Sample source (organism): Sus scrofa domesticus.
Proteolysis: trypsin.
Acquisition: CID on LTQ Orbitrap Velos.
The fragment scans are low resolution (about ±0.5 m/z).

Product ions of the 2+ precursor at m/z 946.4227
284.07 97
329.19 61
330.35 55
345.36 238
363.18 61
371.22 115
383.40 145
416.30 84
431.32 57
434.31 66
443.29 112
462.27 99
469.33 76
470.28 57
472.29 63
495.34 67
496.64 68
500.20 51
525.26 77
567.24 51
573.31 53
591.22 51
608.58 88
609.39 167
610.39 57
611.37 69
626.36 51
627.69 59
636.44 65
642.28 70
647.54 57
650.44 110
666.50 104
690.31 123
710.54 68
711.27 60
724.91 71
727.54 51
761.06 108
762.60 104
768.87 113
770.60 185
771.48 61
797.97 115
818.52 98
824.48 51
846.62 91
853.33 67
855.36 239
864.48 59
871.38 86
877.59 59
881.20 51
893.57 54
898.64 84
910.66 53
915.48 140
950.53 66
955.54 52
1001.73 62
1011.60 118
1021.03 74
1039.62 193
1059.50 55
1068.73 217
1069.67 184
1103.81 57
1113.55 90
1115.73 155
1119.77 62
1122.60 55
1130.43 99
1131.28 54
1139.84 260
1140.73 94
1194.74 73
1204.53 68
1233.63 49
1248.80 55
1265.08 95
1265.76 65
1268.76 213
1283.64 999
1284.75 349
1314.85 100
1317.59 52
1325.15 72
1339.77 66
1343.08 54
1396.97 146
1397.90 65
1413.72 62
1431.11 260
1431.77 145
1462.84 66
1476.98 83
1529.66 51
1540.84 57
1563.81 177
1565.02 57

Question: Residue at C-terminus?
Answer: Phenylalanine, written F.

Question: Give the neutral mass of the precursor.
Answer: 1890.831 Da, from (m/z − 1.00728) × 2.

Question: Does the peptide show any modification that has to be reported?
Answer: Yes. To be listed: carbamidomethylation on C3.

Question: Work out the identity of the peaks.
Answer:
- y2, 329.19
- b3, 363.18
- a4, 434.31
- b4, 462.27
- b5, 609.39
- b5 M+1, 610.39
- y6, 762.60
- b7, 853.33
- b8-NH3, 950.53
- y8, 1039.62
- b9-NH3, 1113.55
- b9, 1130.43
- b9 M+1, 1131.28
- y10-H2O, 1265.76
- y10, 1283.64
- y10 M+1, 1284.75
- y11-NH3, 1413.72
- b12, 1462.84
- b13, 1563.81

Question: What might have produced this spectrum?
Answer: DSC(cam)VFPFNYKGFTYF
Probability: 99%
Alternatives: none

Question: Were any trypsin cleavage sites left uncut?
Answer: 1 (after K10).

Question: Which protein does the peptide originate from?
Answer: Epididymal sperm-binding protein 1 (ELSPBP1, Q7YR83), residues 27 to 41.

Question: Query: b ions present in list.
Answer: b3, b4, b5, b7, b9, b12 and b13.

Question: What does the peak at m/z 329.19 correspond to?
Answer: m/z 329.19 is due to y2, that is, the last 2 residues (YF), charge 1+.